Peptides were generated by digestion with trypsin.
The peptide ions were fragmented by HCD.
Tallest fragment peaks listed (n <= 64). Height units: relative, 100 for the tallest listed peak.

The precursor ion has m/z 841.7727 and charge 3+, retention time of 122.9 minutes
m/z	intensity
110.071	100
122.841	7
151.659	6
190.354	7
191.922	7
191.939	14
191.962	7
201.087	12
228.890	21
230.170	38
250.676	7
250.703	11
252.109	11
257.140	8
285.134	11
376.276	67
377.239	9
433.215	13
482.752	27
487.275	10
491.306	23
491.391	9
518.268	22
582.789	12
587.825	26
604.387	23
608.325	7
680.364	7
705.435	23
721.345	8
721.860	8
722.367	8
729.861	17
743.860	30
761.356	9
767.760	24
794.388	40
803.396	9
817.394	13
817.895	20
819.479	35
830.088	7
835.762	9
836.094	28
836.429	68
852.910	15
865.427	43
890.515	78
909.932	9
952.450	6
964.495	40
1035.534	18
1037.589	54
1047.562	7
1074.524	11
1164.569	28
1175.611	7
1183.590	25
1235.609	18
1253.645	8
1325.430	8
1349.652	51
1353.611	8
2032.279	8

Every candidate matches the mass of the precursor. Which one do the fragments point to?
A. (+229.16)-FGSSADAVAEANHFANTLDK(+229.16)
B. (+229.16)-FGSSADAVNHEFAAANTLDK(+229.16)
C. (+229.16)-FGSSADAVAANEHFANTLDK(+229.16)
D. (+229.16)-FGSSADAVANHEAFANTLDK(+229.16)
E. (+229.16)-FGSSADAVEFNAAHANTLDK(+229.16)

(A)

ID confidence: 0.99
Explained peaks: [(110.071, "imm H"), (890.515, "y6"), (836.429, "precursor-NH3^3 isotope"), (376.276, "y1"), (1037.589, "y7"), (1349.652, "b12"), (865.427, "b7"), (794.388, "b6"), (964.495, "b8"), (230.170, "cleaved tag"), (819.479, "y5"), (743.860, "b13^2"), (836.094, "precursor-NH3^3"), (1164.569, "b10"), (587.825, "y8^2"), (491.306, "y2"), (604.387, "y3"), (705.435, "y4"), (817.895, "b14^2 isotope"), (1035.534, "b9"), (1235.609, "b11"), (852.910, "b15^2"), (817.394, "b14^2"), (201.087, "int(AE)"), (252.109, "int(NH)"), (285.134, "int(HF)"), (835.762, "precursor-H2O^3"), (377.239, "b1"), (909.932, "b16^2"), (257.140, "int(HF-CO)"), (680.364, "y10^2"), (608.325, "b4")]